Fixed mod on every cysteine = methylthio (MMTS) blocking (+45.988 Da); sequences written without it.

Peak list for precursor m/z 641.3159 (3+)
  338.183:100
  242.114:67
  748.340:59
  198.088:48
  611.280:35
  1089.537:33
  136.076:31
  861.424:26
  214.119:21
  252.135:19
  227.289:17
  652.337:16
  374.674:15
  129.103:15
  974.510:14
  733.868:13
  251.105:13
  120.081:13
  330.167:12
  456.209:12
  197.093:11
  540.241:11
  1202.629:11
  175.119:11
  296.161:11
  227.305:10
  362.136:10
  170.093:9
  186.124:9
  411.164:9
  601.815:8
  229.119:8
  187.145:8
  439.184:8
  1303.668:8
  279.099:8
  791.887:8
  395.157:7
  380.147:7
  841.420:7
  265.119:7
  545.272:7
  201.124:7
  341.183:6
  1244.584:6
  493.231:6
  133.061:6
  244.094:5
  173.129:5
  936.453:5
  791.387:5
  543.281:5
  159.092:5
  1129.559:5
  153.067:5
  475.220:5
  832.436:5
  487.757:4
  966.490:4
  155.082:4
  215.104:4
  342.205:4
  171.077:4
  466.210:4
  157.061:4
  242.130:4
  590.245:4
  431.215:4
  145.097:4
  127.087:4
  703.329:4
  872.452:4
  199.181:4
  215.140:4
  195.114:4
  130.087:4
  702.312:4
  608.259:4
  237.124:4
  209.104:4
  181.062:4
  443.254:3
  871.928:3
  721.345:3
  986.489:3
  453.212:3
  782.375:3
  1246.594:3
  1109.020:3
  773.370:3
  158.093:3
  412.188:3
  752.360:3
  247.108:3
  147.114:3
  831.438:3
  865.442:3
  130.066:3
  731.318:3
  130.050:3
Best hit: (+26)-TNVDYTIDLLHASDYR
Probability: 0.80
Also possible: none found
Peak annotations: y1 at 175.119, y2 at 338.183, y3 at 453.212, y4 at 540.241, y5 at 611.280, y6 at 748.340, y6++ at 374.674, y7 at 861.424, y7++ at 431.215, y8 at 974.510, y8++ at 487.757, y9 at 1089.537, y9++ at 545.272, y10 at 1202.629, y10++ at 601.815, y11 at 1303.668, y11++ at 652.337, y12++ at 733.868, y13++ at 791.387, b2 at 242.114, b3 at 341.183, b4 at 456.209, y1-NH3 at 158.093, y6-NH3 at 731.318, y13-H2O++ at 782.375, b4-NH3 at 439.184, b6-H2O at 702.312, a2 at 214.119, int TI-CO at 187.145, int ID-CO at 201.124, int HA at 209.104, int VD at 215.104, int TI at 215.140, int ID at 229.119, int YT-CO at 237.124, int YT-H2O at 247.108, int DY-CO at 251.105, int YT at 265.119, int DY at 279.099, int TID at 330.167, int IDL at 342.205, int DYT-H2O at 362.136, int DYT at 380.147, int HASD at 411.164, int TIDL at 443.254, int DYTI at 493.231, Imm-Y at 136.076, y13++ isotope at 791.887

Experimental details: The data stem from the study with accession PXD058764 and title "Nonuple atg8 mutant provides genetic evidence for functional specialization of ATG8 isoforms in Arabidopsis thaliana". Taxon: Arabidopsis thaliana. Conditions of this sample: strain: Col-0; material: seedlings, 7-day-old; extract: streptavidin pull-down of biotinylated proteins, on-bead trypsin digest. The digestion used trypsin. Tandem mass spectra were obtained on Orbitrap Exploris 480 by means of HCD fragmentation.